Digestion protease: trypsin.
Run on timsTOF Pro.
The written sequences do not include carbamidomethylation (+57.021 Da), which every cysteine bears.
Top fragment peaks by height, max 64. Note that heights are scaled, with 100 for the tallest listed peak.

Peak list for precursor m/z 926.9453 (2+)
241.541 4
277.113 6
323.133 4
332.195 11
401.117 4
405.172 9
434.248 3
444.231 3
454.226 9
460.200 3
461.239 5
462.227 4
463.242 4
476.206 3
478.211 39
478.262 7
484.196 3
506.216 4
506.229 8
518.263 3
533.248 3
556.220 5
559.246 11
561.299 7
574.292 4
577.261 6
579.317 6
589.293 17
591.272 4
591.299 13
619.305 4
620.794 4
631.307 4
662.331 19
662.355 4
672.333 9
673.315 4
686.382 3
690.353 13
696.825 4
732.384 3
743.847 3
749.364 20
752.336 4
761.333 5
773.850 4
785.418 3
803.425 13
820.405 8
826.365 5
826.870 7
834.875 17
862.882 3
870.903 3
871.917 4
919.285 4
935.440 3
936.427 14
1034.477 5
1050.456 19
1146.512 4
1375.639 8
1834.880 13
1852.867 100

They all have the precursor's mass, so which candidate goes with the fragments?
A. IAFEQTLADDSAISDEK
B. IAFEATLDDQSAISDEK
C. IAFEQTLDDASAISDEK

The answer is IAFEQTLDDASAISDEK, option C.

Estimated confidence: 99%
Fragment ions:
parent	1852.867
y4	478.211
y7	749.364
y10	1050.456
y6	662.331
b5	589.293
y15(2+)	834.875
b7	803.425
b6	690.353
y5	591.299
b3	332.195
int(FEQ)	405.172
b6-H2O	672.333
y8	820.405
y13-NH3	1375.639
a5	561.299
y15-NH3(2+)+i	826.870
b4	461.239
y15-NH3(2+)	826.365
y13(2+)	696.825
b6-NH3	673.315
y11-NH3	1146.512
y14-H2O(2+)	752.336
y4-H2O	460.200
y9	935.440
b7-H2O	785.418